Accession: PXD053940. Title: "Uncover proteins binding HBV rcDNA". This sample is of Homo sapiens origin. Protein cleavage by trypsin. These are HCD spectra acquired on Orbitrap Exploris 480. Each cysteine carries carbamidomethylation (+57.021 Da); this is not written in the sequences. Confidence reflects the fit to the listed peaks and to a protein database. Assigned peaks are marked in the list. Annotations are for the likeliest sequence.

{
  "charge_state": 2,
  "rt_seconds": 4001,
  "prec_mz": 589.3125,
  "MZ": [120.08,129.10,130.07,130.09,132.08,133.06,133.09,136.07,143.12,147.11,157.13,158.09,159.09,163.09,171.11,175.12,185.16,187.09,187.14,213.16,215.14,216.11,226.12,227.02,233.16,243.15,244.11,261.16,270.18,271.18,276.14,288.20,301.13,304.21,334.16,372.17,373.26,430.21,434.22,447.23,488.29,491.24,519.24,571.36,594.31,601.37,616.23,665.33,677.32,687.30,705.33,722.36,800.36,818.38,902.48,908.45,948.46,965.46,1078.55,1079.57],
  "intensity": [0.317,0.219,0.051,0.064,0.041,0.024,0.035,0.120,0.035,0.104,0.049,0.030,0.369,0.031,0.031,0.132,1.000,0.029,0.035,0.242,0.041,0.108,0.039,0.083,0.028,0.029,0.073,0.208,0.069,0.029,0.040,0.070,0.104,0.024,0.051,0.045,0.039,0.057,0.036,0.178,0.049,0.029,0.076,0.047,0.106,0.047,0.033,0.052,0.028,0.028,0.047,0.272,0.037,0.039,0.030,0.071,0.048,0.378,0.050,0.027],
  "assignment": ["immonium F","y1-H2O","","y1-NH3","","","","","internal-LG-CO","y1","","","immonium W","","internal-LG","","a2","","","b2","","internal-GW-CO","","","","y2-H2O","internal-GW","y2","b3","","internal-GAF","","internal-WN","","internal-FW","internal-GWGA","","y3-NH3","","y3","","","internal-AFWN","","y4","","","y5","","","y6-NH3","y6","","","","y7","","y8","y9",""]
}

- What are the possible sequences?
  VLGWGAFWNK
How sure: 99%